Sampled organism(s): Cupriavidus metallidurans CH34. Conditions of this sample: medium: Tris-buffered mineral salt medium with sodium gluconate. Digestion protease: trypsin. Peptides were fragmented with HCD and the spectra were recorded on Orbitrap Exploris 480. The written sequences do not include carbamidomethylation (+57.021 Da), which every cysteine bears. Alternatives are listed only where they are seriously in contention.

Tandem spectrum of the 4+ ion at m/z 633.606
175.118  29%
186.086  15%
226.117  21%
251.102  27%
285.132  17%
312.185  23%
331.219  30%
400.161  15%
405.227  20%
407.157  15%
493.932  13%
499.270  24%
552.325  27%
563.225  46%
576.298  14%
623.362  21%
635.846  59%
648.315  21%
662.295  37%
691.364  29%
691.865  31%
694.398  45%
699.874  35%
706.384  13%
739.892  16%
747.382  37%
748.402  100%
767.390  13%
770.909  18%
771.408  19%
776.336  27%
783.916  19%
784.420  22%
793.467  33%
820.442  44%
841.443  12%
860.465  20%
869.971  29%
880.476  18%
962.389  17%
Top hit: RLPANAAVVVENRPGAGGIIGTEAAK (90%)
Mods: none
Molecular formula: C109H187N35O34
Calculated monoisotopic mass: 2530.3980 Da
Intensity explained: 33%
Backbone bonds with an ion: 8 of 25
Protein match: Extra-cytoplasmic solute receptor (bug, Q1LFG7)
Location: 65-90
Residues the ladder does not order: R1-N5, N12-I20, G21-K26
Peak labels: 175.12 is b3-H2O²⁺, 186.09 is int. GAG, 226.12 is int. PGA, 312.19 is b6²⁺, 552.33 is b5, 576.30 is y6, 623.36 is b6, 694.40 is b7, 706.38 is y15²⁺, 770.91 is y16²⁺, 771.41 is y16²⁺+i, 793.47 is b8, 820.44 is y17²⁺, 869.97 is y18²⁺
Probable co-eluting peptide: HFDYVNADAPQGGTLTLANPDRR (4+), giving 285.13 is b2, 331.22 is y2, 400.16 is b3, 563.23 is b4, 662.30 is b5, 776.34 is b6